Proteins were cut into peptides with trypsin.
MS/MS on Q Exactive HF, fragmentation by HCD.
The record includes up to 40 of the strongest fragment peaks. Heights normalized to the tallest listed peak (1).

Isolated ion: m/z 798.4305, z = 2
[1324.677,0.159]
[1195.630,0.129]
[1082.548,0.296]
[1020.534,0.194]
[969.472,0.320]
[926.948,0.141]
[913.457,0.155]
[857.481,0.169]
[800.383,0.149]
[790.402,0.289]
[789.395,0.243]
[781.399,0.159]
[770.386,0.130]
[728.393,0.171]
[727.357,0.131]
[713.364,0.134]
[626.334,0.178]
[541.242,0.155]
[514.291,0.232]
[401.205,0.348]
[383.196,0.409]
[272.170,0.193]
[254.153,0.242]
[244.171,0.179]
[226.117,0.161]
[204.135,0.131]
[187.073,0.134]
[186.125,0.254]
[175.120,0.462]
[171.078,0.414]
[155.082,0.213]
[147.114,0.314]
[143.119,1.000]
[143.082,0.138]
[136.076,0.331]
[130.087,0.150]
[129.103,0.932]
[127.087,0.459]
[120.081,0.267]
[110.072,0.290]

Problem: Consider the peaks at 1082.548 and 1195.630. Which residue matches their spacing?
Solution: A difference of 113.082 is observed; it matches leucine or isoleucine (L/I), residue mass 113.084.

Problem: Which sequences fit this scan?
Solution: [Carbamidomethyl]-LTEIINTQHENVK (fairly high, 85%)

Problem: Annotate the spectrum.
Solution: {"110.072": "H immonium", "129.103": "y1-H2O", "130.087": "y1-NH3", "143.119": "a1", "147.114": "y1", "254.153": "b2-H2O", "383.196": "b3-H2O", "401.205": "b3", "514.291": "b4", "626.334": "y5", "713.364": "y12++", "969.472": "y8", "1082.548": "y9", "1195.630": "y10", "1324.677": "y11"}

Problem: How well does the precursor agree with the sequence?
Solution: The deviation from the calculated m/z of 798.4230 is +9.4 ppm.